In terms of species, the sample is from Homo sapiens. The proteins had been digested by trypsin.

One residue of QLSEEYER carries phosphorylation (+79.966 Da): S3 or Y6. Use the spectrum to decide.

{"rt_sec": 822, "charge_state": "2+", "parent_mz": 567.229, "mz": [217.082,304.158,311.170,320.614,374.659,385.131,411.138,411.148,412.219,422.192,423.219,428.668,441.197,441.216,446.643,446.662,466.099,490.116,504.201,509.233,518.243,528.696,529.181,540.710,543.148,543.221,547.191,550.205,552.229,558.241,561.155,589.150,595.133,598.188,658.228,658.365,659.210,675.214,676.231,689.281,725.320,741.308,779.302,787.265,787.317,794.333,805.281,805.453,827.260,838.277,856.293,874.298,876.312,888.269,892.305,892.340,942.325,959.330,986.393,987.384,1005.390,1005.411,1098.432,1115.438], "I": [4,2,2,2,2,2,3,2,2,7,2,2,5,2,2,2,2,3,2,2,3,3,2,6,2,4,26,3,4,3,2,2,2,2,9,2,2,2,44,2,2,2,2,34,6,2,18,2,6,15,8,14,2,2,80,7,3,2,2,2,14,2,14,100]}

The signal assigned to y3 at 547.191, y4 at 676.231 and y5 at 805.281 is compatible with Y6 and not with S3. Y6 carries the modification: QLSEEY(ph)ER.

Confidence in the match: 0.99
Assignments:
* 304.16 = y2
* 547.19 = y3
* 676.23 = y4
* 805.28 = y5
* 892.31 = y6
* 446.66 = y6^2+
* 1005.39 = y7
* 959.33 = b7
* 529.18 = y3-H2O
* 658.23 = y4-H2O
* 659.21 = y4-NH3
* 787.27 = y5-H2O
* 874.30 = y6-H2O
* 987.38 = y7-H2O
* 311.17 = b3-H2O
* 441.20 = b4-NH3
* 942.33 = b7-NH3
* 518.24 = precursor-H3PO4^2+
* 217.08 = internal SE
* 589.15 = internal SEEY(ph)